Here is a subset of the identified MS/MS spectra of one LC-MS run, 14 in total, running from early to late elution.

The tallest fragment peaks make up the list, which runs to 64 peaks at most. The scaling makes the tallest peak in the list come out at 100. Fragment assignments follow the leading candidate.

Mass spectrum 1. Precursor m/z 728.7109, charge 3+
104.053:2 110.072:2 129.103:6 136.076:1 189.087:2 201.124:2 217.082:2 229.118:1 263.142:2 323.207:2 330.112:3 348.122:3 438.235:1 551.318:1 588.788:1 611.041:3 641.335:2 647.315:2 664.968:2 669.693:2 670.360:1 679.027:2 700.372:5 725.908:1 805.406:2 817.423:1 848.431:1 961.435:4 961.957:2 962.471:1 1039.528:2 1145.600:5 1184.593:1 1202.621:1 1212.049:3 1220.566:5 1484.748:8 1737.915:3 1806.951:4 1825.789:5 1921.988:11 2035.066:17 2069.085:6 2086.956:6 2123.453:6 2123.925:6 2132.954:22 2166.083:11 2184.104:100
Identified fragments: 263.142 -> y2, 700.372 -> y6, 1039.528 -> y11, 1737.915 -> y17, 2069.085 -> y20, 217.082 -> b2, 348.122 -> b3, 1145.600 -> b10, 1202.621 -> b11, 1484.748 -> b15, 1806.951 -> b18, 1921.988 -> b19, 2035.066 -> b20, 330.112 -> b3-H2O, 1184.593 -> b11-H2O, 641.335 -> b12-H2O++, 189.087 -> a2, 2184.104 -> precursor, 323.207 -> internal PPK, 438.235 -> internal PPKD, 551.318 -> internal PPKDL, 104.053 -> imm M
Proposed peptide: DTMVKEQKGKGPGGAPPKDLM [0.99]
Precursor mass error: +1.4 ppm; Protein: Gastrokine-1 (Gkn1, Q9CR36); Position in protein: 98-118

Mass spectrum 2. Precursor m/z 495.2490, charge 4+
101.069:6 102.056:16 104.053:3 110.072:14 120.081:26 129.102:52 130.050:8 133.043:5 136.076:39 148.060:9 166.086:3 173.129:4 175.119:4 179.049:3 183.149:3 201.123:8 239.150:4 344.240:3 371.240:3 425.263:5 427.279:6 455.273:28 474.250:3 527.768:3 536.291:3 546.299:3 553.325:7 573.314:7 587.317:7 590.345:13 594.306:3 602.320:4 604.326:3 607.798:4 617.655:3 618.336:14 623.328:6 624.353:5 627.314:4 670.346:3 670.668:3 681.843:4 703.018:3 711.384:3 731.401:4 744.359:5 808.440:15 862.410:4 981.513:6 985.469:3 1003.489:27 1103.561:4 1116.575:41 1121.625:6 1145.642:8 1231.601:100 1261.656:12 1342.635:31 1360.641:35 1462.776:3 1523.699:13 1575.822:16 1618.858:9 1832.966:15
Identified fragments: 148.060 -> y1, 1003.489 -> y9, 1116.575 -> y10, 1231.601 -> y11, 1360.641 -> y12, 1523.699 -> y13, 455.273 -> b4, 618.336 -> b5, 862.410 -> b7, 130.050 -> y1-H2O, 1342.635 -> y12-H2O, 239.150 -> b2-NH3, 427.279 -> a4, 101.069 -> imm Q, 102.056 -> imm E, 136.076 -> imm Y
Proposed peptide: VRAQYEDIANRSRAEAE [0.90]
Precursor mass error: +0.2 ppm; Protein: Keratin, type II cytoskeletal 8 (Krt8, P11679); Position in protein: 269-285

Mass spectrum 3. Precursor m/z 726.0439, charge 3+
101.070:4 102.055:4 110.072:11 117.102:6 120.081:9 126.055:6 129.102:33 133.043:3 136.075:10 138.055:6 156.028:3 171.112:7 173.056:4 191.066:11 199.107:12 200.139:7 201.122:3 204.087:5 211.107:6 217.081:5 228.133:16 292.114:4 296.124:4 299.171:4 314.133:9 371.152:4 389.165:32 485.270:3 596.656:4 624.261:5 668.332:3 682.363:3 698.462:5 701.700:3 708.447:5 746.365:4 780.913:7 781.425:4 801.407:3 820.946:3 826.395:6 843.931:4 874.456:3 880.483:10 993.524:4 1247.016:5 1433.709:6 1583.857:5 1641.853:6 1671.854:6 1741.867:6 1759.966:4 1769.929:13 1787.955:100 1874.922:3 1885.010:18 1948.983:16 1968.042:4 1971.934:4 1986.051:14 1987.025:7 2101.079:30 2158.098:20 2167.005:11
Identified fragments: 191.066 -> y2, 292.114 -> y3, 389.165 -> y4, 1948.983 -> y17, 228.133 -> b2, 299.171 -> b3, 1583.857 -> b13, 820.946 -> b14++, 1787.955 -> b15, 1885.010 -> b16, 1986.051 -> b17, 993.524 -> b17++, 2101.079 -> b18, 173.056 -> y2-H2O, 371.152 -> y4-H2O, 211.107 -> b2-NH3, 682.363 -> b6-H2O, 1769.929 -> b15-H2O, 1968.042 -> b17-H2O, 200.139 -> a2, 1759.966 -> a15, 171.112 -> internal PT-CO, 199.107 -> internal PT, 217.081 -> internal TD, 296.124 -> internal PTD-H2O, 314.133 -> internal PTD, 101.070 -> imm Q, 102.055 -> imm E, 110.072 -> imm H, 120.081 -> imm F
Proposed peptide: VQAKSWTLKKHFEGFPTDG [0.90]
Precursor mass error: -0.7 ppm; Protein: Prostaglandin reductase 1 (Ptgr1, Q91YR9); Position in protein: 2-20

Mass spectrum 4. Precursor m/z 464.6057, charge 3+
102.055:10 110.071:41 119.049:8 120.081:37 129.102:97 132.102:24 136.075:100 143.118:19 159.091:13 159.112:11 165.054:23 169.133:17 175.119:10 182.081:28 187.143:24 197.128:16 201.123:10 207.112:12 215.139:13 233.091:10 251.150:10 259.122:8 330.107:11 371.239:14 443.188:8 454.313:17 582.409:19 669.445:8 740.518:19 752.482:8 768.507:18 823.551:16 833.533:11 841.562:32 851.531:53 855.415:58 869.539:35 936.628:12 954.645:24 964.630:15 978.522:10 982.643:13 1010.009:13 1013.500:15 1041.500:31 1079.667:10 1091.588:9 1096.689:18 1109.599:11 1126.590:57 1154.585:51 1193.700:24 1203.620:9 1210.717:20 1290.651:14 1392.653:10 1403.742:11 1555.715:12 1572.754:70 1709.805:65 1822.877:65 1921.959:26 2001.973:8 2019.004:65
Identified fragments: 182.081 -> y1, 454.313 -> b4, 582.409 -> b5, 669.445 -> b6, 768.507 -> b7, 982.643 -> b9, 1096.689 -> b10, 1210.717 -> b11, 964.630 -> b9-H2O, 1079.667 -> b10-NH3, 1193.700 -> b11-NH3, 740.518 -> a7, 954.645 -> a9, 136.075 -> imm Y
Proposed peptide: LRLAKSVTLNNY [0.99]
Precursor mass error: +1.5 ppm; Protein: Chymotrypsin-like elastase family member 1 (Cela1, Q91X79); Position in protein: 123-134

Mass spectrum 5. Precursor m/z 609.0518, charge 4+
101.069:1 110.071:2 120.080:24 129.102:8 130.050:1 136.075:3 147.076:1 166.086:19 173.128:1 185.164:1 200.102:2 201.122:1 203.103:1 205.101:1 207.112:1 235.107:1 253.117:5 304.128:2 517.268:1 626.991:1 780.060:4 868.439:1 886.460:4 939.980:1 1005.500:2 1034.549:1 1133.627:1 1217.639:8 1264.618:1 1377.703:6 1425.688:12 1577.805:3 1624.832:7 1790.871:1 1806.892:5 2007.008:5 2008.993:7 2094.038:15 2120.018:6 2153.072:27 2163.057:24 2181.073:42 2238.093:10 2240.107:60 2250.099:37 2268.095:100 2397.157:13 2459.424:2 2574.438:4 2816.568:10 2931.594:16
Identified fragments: 166.086 -> y1, 253.117 -> y2, 1425.688 -> b14, 1806.892 -> b18, 2007.008 -> b20, 2094.038 -> b21, 2181.073 -> b22, 2268.095 -> b23, 235.107 -> y2-H2O, 2163.057 -> b22-H2O, 2250.099 -> b23-H2O, 2153.072 -> a22, 2240.107 -> a23, 173.128 -> internal IS-CO, 201.122 -> internal IS, 120.080 -> imm F
Proposed peptide: SGPRAFSSRSFTSGPGARISSSSF [0.90]
Precursor mass error: -2.1 ppm; Protein: Keratin, type II cytoskeletal 8 (Krt8, P11679); Position in protein: 15-38

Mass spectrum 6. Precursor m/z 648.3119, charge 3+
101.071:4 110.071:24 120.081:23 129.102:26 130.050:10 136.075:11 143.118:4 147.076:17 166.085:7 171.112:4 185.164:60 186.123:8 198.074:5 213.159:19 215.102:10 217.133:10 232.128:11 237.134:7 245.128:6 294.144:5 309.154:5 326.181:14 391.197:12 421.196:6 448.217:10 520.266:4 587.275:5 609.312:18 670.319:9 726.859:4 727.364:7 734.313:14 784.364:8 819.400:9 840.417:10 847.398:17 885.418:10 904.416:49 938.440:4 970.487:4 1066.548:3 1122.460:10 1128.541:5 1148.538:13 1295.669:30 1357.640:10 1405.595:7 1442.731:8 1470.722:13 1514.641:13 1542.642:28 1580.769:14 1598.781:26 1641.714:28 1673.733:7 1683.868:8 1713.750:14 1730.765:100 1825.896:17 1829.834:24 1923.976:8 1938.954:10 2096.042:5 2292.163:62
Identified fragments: 326.181 -> y3, 609.312 -> y5, 938.440 -> y8, 1066.548 -> y9, 1673.733 -> y14, 1730.765 -> y15, 1829.834 -> y16, 213.159 -> b2, 171.112 -> y2-H2O, 1713.750 -> y15-NH3, 185.164 -> a2, 421.196 -> internal PWH, 520.266 -> internal PWHV, 101.071 -> imm Q, 110.071 -> imm H, 120.081 -> imm F
Proposed peptide: IVGGFNC[+57.0215]EKNSQPWHVA [0.90]
Precursor mass error: -0.9 ppm

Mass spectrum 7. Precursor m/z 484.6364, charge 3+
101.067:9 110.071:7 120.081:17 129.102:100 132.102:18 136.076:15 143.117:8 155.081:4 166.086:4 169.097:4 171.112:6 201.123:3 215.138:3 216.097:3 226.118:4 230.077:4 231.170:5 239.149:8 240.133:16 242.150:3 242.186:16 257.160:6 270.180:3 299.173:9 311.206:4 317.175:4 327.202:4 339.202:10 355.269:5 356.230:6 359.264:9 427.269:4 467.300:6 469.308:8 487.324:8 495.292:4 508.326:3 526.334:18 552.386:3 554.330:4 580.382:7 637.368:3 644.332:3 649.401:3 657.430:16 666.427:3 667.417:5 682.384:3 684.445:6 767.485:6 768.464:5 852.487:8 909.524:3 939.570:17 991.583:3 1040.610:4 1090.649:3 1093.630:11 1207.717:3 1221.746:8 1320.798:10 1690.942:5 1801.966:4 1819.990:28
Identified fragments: 132.102 -> y1, 231.170 -> y2, 359.264 -> y3, 487.324 -> y4, 657.430 -> y6, 1040.610 -> y10, 242.186 -> b2, 355.269 -> b3, 580.382 -> b6, 667.417 -> b7, 852.487 -> b9, 1093.630 -> b11, 1320.798 -> b13, 768.464 -> y7-NH3, 649.401 -> b7-H2O, 552.386 -> a6, 226.118 -> internal GPA, 299.173 -> internal QGL, 339.202 -> internal IGPA, 356.230 -> internal QKV, 427.269 -> internal GLQK
Proposed peptide: LKIGPASQGLQKVL [0.99]
Precursor mass error: +0.2 ppm; Protein: Carbonic anhydrase 2 (Ca2, P00920); Position in protein: 147-160

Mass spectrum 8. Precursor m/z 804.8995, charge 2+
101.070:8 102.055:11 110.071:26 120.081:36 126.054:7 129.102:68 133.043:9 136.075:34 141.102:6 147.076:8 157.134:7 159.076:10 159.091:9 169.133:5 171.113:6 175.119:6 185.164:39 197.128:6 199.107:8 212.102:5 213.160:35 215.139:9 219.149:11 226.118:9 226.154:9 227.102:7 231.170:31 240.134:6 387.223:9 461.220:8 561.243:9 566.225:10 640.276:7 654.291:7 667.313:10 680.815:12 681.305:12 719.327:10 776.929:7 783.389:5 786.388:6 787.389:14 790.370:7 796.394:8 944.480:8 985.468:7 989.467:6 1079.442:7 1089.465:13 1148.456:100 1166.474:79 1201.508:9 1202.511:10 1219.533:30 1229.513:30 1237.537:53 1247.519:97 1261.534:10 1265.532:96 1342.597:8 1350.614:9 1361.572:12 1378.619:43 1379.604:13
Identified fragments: 231.170 -> y2, 159.076 -> b2, 719.327 -> b9, 1079.442 -> b12, 1166.474 -> b13, 1265.532 -> b14, 1378.619 -> b15, 213.160 -> y2-H2O, 1148.456 -> b13-H2O, 1247.519 -> b14-H2O, 680.815 -> b15-H2O++, 681.305 -> b15-NH3++, 1237.537 -> a14, 796.394 -> precursor-NH3++
Proposed peptide: ASSGSSGGKMDNSVLVL [0.90]
Precursor mass error: +1.2 ppm; Protein: Apoptosis-inducing factor 1, mitochondrial (Aifm1, Q9Z0X1); Position in protein: 54-70

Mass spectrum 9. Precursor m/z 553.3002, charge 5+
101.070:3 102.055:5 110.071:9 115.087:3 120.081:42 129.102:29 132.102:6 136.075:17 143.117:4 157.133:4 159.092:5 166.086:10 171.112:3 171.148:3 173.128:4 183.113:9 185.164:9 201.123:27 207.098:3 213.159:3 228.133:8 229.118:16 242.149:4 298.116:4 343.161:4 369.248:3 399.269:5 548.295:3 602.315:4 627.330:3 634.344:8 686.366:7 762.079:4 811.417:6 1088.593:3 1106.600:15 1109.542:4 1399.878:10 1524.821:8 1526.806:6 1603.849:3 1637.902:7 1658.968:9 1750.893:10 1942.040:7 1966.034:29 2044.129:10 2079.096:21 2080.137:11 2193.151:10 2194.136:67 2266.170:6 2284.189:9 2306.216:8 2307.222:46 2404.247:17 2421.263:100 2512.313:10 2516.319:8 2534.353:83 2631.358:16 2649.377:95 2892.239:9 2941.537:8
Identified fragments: 1109.542 -> y10, 1603.849 -> y14, 1750.893 -> y15, 1966.034 -> y17, 2079.096 -> y18, 2194.136 -> y19, 2307.222 -> y20, 2421.263 -> y21, 2534.353 -> y22, 2649.377 -> y23, 229.118 -> b2, 2404.247 -> y21-NH3, 2516.319 -> y22-H2O, 2631.358 -> y23-H2O, 201.123 -> a2, 228.133 -> internal LN, 343.161 -> internal DLN, 101.070 -> imm Q, 102.055 -> imm E, 110.071 -> imm H, 120.081 -> imm F
Proposed peptide: LDLNLDLSKFRLPQPSSGRESPRH [0.90]
Precursor mass error: +0.8 ppm; Protein: NADH dehydrogenase [ubiquinone] flavoprotein 3, mitochondrial (Ndufv3, Q8BK30); Position in protein: 81-104

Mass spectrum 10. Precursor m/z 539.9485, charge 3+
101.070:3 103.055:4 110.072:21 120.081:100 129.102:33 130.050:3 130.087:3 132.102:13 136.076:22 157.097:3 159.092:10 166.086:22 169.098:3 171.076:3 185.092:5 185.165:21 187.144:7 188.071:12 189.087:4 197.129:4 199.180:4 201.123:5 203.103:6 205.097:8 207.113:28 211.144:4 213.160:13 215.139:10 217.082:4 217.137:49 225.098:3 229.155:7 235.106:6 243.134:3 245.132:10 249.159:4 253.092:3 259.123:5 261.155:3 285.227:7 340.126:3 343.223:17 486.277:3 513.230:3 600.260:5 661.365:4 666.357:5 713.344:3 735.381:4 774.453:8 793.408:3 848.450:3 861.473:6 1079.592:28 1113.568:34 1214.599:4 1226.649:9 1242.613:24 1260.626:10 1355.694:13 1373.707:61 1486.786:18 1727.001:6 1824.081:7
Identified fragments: 132.102 -> y1, 513.230 -> y4, 600.260 -> y5, 713.344 -> y6, 1260.626 -> y10, 1373.707 -> y11, 1486.786 -> y12, 245.132 -> b2, 243.134 -> y2-H2O, 1242.613 -> y10-H2O, 1355.694 -> y11-H2O, 735.381 -> y12-NH3++, 217.137 -> a2, 340.126 -> internal SHD, 110.072 -> imm H, 136.076 -> imm Y
Proposed peptide: MIIYRDLISHDEL [0.99]
Precursor mass error: +0.3 ppm; Protein: Translationally-controlled tumor protein (Tpt1, P63028); Position in protein: 1-13

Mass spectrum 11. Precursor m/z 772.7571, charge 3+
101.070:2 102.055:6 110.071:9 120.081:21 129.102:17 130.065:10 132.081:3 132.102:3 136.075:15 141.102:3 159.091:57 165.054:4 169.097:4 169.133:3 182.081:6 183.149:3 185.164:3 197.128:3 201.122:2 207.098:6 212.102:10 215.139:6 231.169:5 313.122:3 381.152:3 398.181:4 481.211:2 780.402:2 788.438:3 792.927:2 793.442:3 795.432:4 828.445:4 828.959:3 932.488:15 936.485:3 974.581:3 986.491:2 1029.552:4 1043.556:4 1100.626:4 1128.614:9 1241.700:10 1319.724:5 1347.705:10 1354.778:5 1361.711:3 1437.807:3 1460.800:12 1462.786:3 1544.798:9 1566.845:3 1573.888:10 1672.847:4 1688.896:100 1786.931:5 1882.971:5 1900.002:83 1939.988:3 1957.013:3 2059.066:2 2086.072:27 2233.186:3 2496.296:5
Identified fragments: 132.102 -> y1, 231.169 -> y2, 974.581 -> b8, 1347.705 -> b12, 1460.800 -> b13, 1573.888 -> b14, 1688.896 -> b15, 1900.002 -> b17, 2086.072 -> b18, 1043.556 -> b18++, 1882.971 -> b17-NH3, 185.164 -> a2, 1319.724 -> a12, 212.102 -> internal PN, 398.181 -> internal PNW, 136.075 -> imm Y, 159.091 -> imm W
Proposed peptide: VLRSNKYIC[+57.0215]GGVLLDPNWVL [0.90]
Precursor mass error: +1.5 ppm

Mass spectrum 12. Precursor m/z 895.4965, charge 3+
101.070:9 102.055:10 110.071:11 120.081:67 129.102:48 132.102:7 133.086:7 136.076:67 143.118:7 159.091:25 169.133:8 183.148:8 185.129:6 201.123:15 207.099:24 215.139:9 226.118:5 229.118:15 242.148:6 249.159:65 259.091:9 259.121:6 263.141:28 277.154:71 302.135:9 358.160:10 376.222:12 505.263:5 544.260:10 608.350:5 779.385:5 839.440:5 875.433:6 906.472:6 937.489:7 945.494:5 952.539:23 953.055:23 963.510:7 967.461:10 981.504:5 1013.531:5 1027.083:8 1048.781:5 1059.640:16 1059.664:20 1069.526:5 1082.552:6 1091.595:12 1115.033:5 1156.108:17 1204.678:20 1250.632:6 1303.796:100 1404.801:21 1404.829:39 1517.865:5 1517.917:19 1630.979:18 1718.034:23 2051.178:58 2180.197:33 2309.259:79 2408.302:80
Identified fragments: 608.350 -> y5, 1059.664 -> y9, 1303.796 -> y11, 1404.829 -> y12, 1517.917 -> y13, 1630.979 -> y14, 1718.034 -> y15, 952.539 -> y17++, 2051.178 -> y18, 2180.197 -> y19, 2309.259 -> y20, 2408.302 -> y21, 1204.678 -> y21++, 277.154 -> b2, 376.222 -> b3, 505.263 -> b4, 249.159 -> a2, 201.123 -> internal SL, 215.139 -> internal LT, 229.118 -> internal VE, 259.091 -> internal EE, 358.160 -> internal VEE, 102.055 -> imm E, 120.081 -> imm F, 136.076 -> imm Y
Proposed peptide: LYVEEFDASLLTPFPLLKAFKSR [0.99]
Precursor mass error: +1.9 ppm

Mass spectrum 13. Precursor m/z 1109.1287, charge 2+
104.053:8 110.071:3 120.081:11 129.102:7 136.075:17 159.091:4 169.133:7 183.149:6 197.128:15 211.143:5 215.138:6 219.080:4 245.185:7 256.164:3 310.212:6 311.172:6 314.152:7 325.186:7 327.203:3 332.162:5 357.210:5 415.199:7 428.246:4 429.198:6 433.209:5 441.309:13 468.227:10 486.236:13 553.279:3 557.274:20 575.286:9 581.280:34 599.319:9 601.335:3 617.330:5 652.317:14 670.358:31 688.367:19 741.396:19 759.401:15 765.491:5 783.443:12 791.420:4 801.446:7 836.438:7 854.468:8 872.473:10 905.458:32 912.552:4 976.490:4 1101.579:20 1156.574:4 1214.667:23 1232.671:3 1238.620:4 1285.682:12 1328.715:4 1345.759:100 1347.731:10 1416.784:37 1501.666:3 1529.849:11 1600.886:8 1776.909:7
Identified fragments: 245.185 -> y2, 441.309 -> y4, 765.491 -> y7, 912.552 -> y8, 1345.759 -> y13, 1416.784 -> y14, 332.162 -> b3, 617.330 -> b6, 688.367 -> b7, 801.446 -> b8, 314.152 -> b3-H2O, 599.319 -> b6-H2O, 670.358 -> b7-H2O, 783.443 -> b8-H2O, 854.468 -> b9-H2O, 169.133 -> internal PV-CO, 183.149 -> internal PI-CO, 197.128 -> internal PV, 211.143 -> internal PI, 215.138 -> internal LT, 219.080 -> internal SM, 256.164 -> internal AAL, 310.212 -> internal PVI, 311.172 -> internal NPV, 325.186 -> internal PIN, 327.203 -> internal AALA, 357.210 -> internal LTAA, 433.209 -> internal SMLT, 581.280 -> internal PGAAHF, 104.053 -> imm M, 110.071 -> imm H, 120.081 -> imm F
Proposed peptide: LSMLTAALAPGAAHFPINPVIL [0.85]
Precursor mass error: +1.7 ppm; Protein: Cell growth regulator with EF hand domain protein 1 (Cgref1, Q8R1U2); Position in protein: 97-118

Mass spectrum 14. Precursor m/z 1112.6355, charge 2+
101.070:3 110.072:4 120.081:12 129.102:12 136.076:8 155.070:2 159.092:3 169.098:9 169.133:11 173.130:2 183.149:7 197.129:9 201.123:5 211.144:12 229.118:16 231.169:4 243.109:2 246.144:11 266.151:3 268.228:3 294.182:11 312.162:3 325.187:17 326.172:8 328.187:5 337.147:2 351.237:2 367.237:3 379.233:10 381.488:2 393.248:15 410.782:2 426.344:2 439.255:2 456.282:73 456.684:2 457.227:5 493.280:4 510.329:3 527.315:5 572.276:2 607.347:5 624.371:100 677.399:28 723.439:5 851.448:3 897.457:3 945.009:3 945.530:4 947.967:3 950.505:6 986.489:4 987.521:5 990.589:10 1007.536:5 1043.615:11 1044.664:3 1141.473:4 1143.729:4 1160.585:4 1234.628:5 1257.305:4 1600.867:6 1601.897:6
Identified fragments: 246.144 -> y2, 456.282 -> y4, 527.315 -> y5, 624.371 -> y6, 723.439 -> y7, 990.589 -> y10, 229.118 -> b2, 328.187 -> b3, 457.227 -> b4, 851.448 -> b8, 950.505 -> b9, 1007.536 -> b10, 1600.867 -> b16, 439.255 -> y4-NH3, 607.347 -> y6-NH3, 201.123 -> a2, 169.098 -> internal PA, 169.133 -> internal PV-CO, 183.149 -> internal LP-CO, 197.129 -> internal PV, 211.144 -> internal LP, 266.151 -> internal PAP, 294.182 -> internal PPV, 325.187 -> internal NLP, 379.233 -> internal PAPL, 393.248 -> internal PPVV
Proposed peptide: DLVETPPVVGNLPVAVPAPLNL [0.99]
Precursor mass error: +2.2 ppm; Protein: BPI fold containing family B, member 9B (Bpifb9b, A2AJD1); Position in protein: 19-40

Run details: This one is from Mus musculus. Protease digestion: not performed. Recorded on Q Exactive.